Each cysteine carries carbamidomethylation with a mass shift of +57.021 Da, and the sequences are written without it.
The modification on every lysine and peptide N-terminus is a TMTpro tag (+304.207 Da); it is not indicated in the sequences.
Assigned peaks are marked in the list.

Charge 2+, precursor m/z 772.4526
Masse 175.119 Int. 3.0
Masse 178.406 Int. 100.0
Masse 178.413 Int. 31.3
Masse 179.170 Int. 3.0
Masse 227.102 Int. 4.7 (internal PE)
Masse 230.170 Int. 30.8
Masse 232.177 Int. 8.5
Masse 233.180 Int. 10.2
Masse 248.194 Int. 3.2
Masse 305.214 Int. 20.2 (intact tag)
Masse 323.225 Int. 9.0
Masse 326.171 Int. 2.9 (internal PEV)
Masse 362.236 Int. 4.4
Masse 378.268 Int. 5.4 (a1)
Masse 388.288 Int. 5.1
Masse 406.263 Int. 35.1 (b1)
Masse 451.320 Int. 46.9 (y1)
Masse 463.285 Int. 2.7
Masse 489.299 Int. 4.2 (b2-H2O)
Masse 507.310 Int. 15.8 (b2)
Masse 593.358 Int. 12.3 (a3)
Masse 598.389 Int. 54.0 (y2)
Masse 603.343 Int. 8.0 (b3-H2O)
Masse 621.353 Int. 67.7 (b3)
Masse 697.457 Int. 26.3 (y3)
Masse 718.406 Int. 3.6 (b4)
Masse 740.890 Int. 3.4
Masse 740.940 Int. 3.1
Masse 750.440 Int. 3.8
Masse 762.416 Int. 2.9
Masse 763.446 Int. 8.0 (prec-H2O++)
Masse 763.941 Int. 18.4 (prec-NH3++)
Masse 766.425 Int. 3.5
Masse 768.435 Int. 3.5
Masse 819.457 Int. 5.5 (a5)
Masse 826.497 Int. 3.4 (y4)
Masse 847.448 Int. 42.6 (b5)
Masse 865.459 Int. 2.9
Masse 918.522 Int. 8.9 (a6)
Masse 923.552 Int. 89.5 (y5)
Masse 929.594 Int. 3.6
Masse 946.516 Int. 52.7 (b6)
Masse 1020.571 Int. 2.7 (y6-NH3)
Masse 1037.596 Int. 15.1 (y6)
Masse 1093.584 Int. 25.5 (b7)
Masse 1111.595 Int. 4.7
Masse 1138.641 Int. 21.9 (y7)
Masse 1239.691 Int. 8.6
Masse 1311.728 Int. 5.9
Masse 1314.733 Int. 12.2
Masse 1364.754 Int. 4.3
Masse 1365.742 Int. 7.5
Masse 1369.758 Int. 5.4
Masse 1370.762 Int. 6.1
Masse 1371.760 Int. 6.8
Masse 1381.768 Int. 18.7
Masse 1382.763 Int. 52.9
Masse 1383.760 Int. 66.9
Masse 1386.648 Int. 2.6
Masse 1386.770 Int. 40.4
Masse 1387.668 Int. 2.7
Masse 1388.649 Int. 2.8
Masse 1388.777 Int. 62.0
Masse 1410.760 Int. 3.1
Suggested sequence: TTNPEVFK
ID confidence: high
Molecular formula: C58[13C]14H116N12[15N]4O20; Theoretical neutral mass: 1542.8903 Da; Precursor error: +0.2 ppm; Share of listed intensity explained: 52%; Cleavages seen: 7 of 7

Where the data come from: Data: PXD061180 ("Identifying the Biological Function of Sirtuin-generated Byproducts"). The sample is from Homo sapiens. Proteins were subjected to digestion with trypsin. Precursors were fragmented using HCD; instrument: Orbitrap Fusion Lumos.